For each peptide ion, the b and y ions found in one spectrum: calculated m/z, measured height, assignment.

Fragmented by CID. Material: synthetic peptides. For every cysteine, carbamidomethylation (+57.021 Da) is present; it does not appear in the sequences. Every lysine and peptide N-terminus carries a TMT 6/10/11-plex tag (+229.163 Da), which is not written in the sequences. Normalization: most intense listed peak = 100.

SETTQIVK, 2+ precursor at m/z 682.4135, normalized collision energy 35
(376.276 100) y1
(889.483 89) b6
(475.344 80) y2
(988.551 74) b7
(776.399 72) b5
(918.582 57) y6
(446.245 46) b2
(588.428 45) y3
(817.534 39) y5
(547.292 29) b3
(648.340 28) b4
(716.487 26) y4
(1047.625 21) y7
(317.202 17) b1
(524.316 5) y7++
(358.747 4) y4++

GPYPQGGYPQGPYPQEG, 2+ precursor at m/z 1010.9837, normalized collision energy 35
(1049.525 100) b8
(972.442 85) y9
(1274.637 35) b10
(1591.774 30) b13
(747.331 25) y7
(430.193 18) y4
(1331.658 9) b11
(547.308 8) b3
(690.309 6) y6
(1474.660 6) y14
(772.419 5) b5
(1249.548 4) y12
(886.462 3) b7
(1135.505 3) y10
(829.441 2) b6
(1146.578 1) b9
(1192.527 1) y11

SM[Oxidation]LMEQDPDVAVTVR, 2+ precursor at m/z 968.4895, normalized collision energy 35
(856.489 100) y8
(1080.490 58) b7
(644.409 29) y6
(1228.617 13) y11
(1292.570 13) b9
(837.405 6) b5
(1099.574 3) y10
(1359.657 3) y12

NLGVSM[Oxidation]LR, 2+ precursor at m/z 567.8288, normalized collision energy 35
(613.387 100) b4
(514.319 92) b3
(678.360 83) y6
(457.297 73) b2
(344.213 71) b1
(847.455 58) b6
(960.539 52) b7
(791.444 48) y7
(700.419 44) b5
(522.270 38) y4
(175.119 21) y1
(288.203 17) y2
(621.339 8) y5
(435.238 6) y3

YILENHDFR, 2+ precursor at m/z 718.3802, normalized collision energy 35
(1114.573 100) b7
(322.187 88) y2
(688.316 26) y5
(557.790 17) b7++
(748.444 16) b4
(930.443 13) y7
(1043.527 12) y8
(506.318 11) b2
(862.487 11) b5
(1261.641 11) b8
(393.234 10) b1
(619.402 9) b3
(631.324 7) b8++
(817.359 7) y6
(574.273 5) y4
(999.546 5) b6
(500.277 3) b6++
(287.640 2) y4++
(437.214 2) y3

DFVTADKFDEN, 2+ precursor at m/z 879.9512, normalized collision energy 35
(749.403 100) b9++
(813.924 53) b10++
(692.382 31) b4
(345.197 14) b1
(591.334 14) b3
(763.419 10) b5
(492.266 9) b2
(618.355 8) b7++
(1168.568 7) y8
(691.890 6) b8++
(634.322 4) y9++
(996.484 4) y6
(1414.705 4) y10
(707.856 3) y10++
(1067.521 3) y7
(1267.637 2) y9
(377.130 1) y3

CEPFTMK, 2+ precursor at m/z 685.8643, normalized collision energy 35
(852.485 100) y5
(519.243 69) b2
(491.267 25) y6++
(390.201 24) b1
(376.276 17) y1
(608.364 17) y3
(981.528 16) y6
(507.316 13) y2
(995.453 8) b6
(763.365 7) b4
(864.412 7) b5
(755.432 5) y4
(616.296 3) b3

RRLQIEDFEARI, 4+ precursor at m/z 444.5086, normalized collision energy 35
(380.894 100) b7+++
(359.240 24) y3
(472.931 24) b9+++
(570.838 24) b7++
(488.283 15) y4
(644.372 15) b8++
(429.917 13) b8+++
(342.552 10) b6+++
(635.351 10) y5
(463.921 8) y11+++
(513.325 4) b6++
(261.843 2) b4+++
(548.644 2) b11+++
(750.378 2) y6
(288.203 1) y2
(299.538 1) b5+++
(392.261 1) b4++
(496.756 1) y8++
(542.372 1) b2
(617.327 1) y10++
(708.893 1) b9++